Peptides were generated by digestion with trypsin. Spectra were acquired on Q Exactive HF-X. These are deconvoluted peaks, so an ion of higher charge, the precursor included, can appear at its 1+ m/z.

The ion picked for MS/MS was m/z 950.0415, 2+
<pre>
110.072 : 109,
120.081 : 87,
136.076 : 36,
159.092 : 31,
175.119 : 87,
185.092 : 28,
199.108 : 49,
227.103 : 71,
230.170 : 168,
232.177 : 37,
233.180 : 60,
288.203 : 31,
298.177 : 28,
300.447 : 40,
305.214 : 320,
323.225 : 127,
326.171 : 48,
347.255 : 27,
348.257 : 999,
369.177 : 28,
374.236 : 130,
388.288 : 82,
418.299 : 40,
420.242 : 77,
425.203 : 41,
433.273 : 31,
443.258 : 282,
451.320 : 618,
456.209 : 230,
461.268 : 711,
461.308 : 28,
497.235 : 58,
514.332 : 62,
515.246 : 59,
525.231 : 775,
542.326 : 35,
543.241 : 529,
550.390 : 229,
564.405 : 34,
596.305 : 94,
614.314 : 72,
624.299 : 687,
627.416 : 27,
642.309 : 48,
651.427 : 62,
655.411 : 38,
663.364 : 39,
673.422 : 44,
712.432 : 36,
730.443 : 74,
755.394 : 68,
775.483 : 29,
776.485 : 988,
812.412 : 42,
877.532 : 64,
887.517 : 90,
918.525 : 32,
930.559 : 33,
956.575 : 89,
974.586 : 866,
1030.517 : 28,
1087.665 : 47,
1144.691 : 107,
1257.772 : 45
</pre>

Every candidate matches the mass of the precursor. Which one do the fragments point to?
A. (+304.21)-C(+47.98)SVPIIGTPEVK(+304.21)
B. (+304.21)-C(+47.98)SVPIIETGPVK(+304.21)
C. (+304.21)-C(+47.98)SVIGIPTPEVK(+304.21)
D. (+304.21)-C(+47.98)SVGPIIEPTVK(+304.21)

The peptide is (+304.21)-C(+47.98)SVIGIPTPEVK(+304.21) (C). The number of matched b and y ions is 8 for A, 6 for B, 13 for C and 8 for D.

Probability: 90%
Peak labels:
- 776.49: y4
- 974.59: y6
- 525.23: b2-H2O
- 624.30: b3-H2O
- 451.32: y1
- 543.24: b2
- 305.21: whole tag
- 456.21: b1
- 550.39: y2
- 1144.69: y8
- 956.58: y6-H2O
- 614.31: a3
- 227.10: internal PE
- 755.39: b4
- 877.53: y5
- 515.25: a2
- 199.11: internal PT
- 642.31: b3
- 326.17: internal PEV
- 1087.67: y7
- 1257.77: y9
- 812.41: b5
- 425.20: internal PTPE